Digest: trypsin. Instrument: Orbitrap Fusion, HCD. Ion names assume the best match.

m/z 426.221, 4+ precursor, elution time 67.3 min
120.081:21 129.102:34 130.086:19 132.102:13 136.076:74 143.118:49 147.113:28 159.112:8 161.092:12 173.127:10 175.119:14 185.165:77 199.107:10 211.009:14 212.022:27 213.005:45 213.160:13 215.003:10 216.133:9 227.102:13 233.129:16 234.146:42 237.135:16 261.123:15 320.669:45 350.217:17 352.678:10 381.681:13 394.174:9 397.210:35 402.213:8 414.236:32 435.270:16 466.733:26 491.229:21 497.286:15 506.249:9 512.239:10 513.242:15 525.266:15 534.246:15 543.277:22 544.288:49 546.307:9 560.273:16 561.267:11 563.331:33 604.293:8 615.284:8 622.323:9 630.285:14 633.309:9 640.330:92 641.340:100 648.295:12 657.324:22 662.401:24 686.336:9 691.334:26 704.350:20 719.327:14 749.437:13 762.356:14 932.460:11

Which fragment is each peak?
y1-H2O = 129.10 | y1-NH3 = 130.09 | imm. Y = 136.08 | a2 = 143.12 | y1 = 147.11 | y3(2+) = 199.11 | y2-H2O = 216.13 | y2 = 234.15 | b7(2+) = 352.68 | y3 = 397.21 | b8(2+) = 402.21 | b9(2+) = 466.73 | y4 = 560.27 | y5 = 657.32 | b7-H2O = 686.34 | b7 = 704.35 | b9 = 932.46

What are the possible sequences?
GLSAHTHVELPYYSK [0.99]

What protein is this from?
Origin recognition complex subunit 5 (ORC5, O43913), residues 293 to 307.

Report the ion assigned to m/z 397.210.
mz=397.210; ion=y3; description=the last 3 residues (YSK), charge 1+

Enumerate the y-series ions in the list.
y1, y2, y3, y4 and y5.

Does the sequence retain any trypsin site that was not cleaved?
It has none.